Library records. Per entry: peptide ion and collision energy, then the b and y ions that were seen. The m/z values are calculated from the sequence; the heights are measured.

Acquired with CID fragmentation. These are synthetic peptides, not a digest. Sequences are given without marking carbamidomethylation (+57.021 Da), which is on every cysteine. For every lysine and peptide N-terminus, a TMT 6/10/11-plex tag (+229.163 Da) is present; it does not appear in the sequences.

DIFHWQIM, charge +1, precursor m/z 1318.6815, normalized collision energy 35
458.281;7.0% b_2
577.280;5.0% y_4
605.350;19.0% b_3
714.339;21.0% y_5
742.409;50.0% b_4
861.408;3.0% y_6
928.488;39.0% b_5
974.492;6.0% y_7
1056.546;100.0% b_6
1169.630;83.0% b_7

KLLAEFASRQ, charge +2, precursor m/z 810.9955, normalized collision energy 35
390.210;1.0% y_3
461.247;2.0% y_4
507.342;10.0% b_5^2+
580.876;10.0% b_6^2+
587.428;25.0% b_1
608.315;31.0% y_5
616.394;25.0% b_7^2+
659.910;12.0% b_8^2+
700.512;14.0% b_2
737.358;100.0% y_6
813.596;5.0% b_3
884.633;10.0% b_4
921.479;10.0% y_8
1013.676;32.0% b_5
1034.563;22.0% y_9
1160.744;7.0% b_6
1231.781;7.0% b_7
1318.813;3.0% b_8
1474.915;2.0% b_9

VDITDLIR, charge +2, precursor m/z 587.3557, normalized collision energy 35
175.119;7.0% y_1
288.203;1.0% y_2
329.239;7.0% b_1
401.287;86.0% y_3
444.266;40.0% b_2
516.314;2.0% y_4
557.350;7.0% b_3
617.362;3.0% y_5
658.397;3.0% b_4
730.446;36.0% y_6
773.424;100.0% b_5
845.473;14.0% y_7
886.508;23.0% b_6
999.592;16.0% b_7

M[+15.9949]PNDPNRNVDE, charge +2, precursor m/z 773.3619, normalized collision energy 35
377.206;5.1% b_1
535.766;1.7% b_7^2+
642.322;10.2% b_9^2+
699.835;27.1% b_10^2+
703.328;67.8% b_4
746.343;3.4% y_6
843.396;100.0% y_7
958.422;3.4% y_8
1169.518;8.5% y_10

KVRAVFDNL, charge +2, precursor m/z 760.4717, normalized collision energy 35
506.855;2.0% b_5^2+
580.389;2.0% b_6^2+
587.428;2.0% b_1
637.903;100.0% b_7^2+
686.497;6.0% b_2
694.924;20.0% b_8^2+
933.515;1.0% y_8

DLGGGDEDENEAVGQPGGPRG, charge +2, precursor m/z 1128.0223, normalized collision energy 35
345.197;17.0% b_1
386.215;2.0% y_4
443.236;2.0% y_5
448.241;2.0% y_10^2+
458.281;12.0% b_2
515.303;10.0% b_3
540.289;42.0% y_6
572.324;8.0% b_4
629.346;7.0% b_5
668.347;6.0% y_7
691.818;2.0% y_14^2+
725.369;46.0% y_8
744.373;80.0% b_6
824.437;18.0% y_9
873.415;17.0% b_7
895.474;44.0% y_10
988.442;100.0% b_8
1024.517;11.0% y_11
1090.506;5.0% b_20^2+
1138.560;26.0% y_12
1231.528;12.0% b_10
1267.603;92.0% y_13
1360.570;31.0% b_11
1382.630;21.0% y_14
1431.607;26.0% b_12
1511.672;60.0% y_15
1530.676;33.0% b_13
1587.697;10.0% b_14
1626.699;4.0% y_16
1683.720;6.0% y_17
1715.756;36.0% b_15
1740.742;9.0% y_18
1797.763;19.0% y_19
1869.830;2.0% b_17
1910.848;23.0% y_20
1926.851;2.0% b_18

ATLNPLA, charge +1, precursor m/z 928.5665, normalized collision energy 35
300.192;1.0% y_3
301.207;5.0% b_1
402.255;13.0% b_2
414.235;1.0% y_4
515.339;22.0% b_3
628.366;2.0% y_6
629.382;100.0% b_4
726.435;12.0% b_5
839.519;31.0% b_6

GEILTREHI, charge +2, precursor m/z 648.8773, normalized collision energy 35
269.161;6.9% y_2
287.192;5.2% b_1
398.203;3.4% y_3
416.234;20.7% b_2
441.264;3.4% y_7^2+
450.279;24.1% b_6^2+
505.785;3.4% y_8^2+
514.801;43.1% b_7^2+
529.318;17.2% b_3
554.305;6.9% y_4
583.330;100.0% b_8^2+
642.402;13.8% b_4
655.352;5.2% y_5
743.450;6.9% b_5
768.436;13.8% y_6
881.520;19.0% y_7
899.551;6.9% b_6
1010.563;5.2% y_8
1028.594;5.2% b_7